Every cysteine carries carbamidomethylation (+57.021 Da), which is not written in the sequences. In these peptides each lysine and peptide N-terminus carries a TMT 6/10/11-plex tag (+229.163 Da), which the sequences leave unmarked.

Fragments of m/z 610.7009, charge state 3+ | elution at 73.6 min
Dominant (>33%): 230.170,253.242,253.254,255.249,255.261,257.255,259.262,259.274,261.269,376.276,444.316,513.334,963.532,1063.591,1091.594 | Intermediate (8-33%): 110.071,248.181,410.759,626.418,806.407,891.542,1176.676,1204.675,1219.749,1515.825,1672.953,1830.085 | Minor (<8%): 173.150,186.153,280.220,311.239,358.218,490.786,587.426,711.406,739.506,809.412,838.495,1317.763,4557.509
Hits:
1. KTCDQLLHK [very high, 99%]
Mods: only the fixed ones; Matched intensity: 40%; Source protein: NAD(P) transhydrogenase, mitochondrial (MGAL_10B079845, A0A8B6HSX3); Position in protein: 1052-1060; Organism: Mytilus galloprovincialis; Observed mass: 1829.081 Da; Order not fixed by the main ion series: T2-D4
Annotation: {"963.53": "b(4)", "513.33": "y(2)", "1091.59": "b(5)", "230.17": "whole tag", "376.28": "y(1)", "1063.59": "a(5)", "110.07": "immonium H", "1176.68": "a(6)", "1204.68": "b(6)", "626.42": "y(3)", "1830.09": "p", "739.51": "y(4)", "1317.76": "b(7)", "587.43": "b(1)"}

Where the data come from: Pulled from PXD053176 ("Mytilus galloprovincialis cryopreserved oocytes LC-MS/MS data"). The sample is from Mytilus galloprovincialis. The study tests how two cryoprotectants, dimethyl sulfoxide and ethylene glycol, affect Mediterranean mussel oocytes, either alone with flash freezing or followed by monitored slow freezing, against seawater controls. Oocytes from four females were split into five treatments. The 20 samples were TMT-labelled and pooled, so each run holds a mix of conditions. The sample: material: oocytes; multiplexed conditions: seawater control, DMSO 1.5 M, ethylene glycol 1.5 M, each cryoprotectant with flash freezing or monitored slow freezing; fraction: 7. Protease used: trypsin. Instrument of acquisition: LTQ Orbitrap Elite.